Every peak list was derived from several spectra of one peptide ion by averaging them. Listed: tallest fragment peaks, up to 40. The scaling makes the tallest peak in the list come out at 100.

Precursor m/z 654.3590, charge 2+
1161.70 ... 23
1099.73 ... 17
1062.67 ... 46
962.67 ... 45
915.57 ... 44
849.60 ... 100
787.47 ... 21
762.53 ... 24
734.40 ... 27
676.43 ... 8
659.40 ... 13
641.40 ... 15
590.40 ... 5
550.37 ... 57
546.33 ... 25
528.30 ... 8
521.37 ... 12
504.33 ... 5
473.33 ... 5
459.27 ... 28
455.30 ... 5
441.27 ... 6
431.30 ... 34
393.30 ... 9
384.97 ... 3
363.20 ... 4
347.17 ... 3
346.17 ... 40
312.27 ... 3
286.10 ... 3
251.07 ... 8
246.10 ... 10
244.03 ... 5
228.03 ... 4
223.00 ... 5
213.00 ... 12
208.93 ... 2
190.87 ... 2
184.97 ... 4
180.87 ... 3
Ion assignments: {"y2": 246.10, "y3": 393.30, "y4": 521.37, "y6": 762.53, "y7": 849.60, "y8": 962.67, "y9": 1099.73, "y9++": 550.37, "b3": 346.17, "b4": 459.27, "b5": 546.33, "b6": 659.40, "b7": 787.47, "b8": 915.57, "b9": 1062.67, "b10": 1161.70, "y4-NH3": 504.33, "b4-H2O": 441.27, "b5-H2O": 528.30, "b6-H2O": 641.40, "a4": 431.30}
Top candidate: Q[Gln->pyro-Glu]PHLSLQQFVK, probability 99%
Modifications: cyclisation to pyroglutamate on Q1 | Bonds covered: 9 of 10 | Protein's organism: Rattus norvegicus

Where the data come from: The analysed material came from Rattus norvegicus. For these spectra the fragmentation method was CID. Fragment masses are of low resolution, good to about 0.5 m/z.